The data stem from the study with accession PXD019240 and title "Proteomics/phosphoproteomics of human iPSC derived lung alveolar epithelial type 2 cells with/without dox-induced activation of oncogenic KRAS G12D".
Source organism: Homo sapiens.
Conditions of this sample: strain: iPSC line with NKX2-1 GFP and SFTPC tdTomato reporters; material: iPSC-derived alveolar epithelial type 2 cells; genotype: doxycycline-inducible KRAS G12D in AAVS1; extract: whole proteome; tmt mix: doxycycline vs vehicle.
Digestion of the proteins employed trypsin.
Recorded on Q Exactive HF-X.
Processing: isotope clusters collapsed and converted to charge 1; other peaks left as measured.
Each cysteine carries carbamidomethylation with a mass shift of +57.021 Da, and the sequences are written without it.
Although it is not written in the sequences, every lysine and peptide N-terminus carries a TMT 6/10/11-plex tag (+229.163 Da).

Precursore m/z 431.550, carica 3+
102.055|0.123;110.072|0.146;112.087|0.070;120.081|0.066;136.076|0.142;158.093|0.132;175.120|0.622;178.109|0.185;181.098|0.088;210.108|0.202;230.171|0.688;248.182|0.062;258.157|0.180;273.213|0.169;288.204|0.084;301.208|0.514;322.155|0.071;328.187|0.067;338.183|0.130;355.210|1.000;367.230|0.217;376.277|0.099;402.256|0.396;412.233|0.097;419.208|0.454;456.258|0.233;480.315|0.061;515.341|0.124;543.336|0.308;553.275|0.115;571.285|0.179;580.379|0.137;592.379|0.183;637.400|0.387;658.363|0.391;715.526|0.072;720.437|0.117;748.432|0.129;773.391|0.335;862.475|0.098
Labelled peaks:
175.120,y1+ +R
322.155,y2+ +M[Oxidation]
419.208,y3+ +P
210.108,y3++
301.208,b1+ +A
543.336,b3+ +EL
658.363,b4+ +D
773.391,b5+ +D
158.093,y1-NH3+
258.157,y2-CH4SO+
355.210,y3-CH4SO+
178.109,y3-CH4SO++
456.258,y4-CH4SO+
571.285,y5-CH4SO+
273.213,a1+
402.256,a2+
515.341,a3+
102.055,immonium E
112.087,immonium R-NH3
230.171,whole tag
Candidates:
1. AELDDTPM[Oxidation]R	99%
Modified residues: oxidation on M8
Share of listed intensity explained: 72%
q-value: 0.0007
Protein's organism: Homo sapiens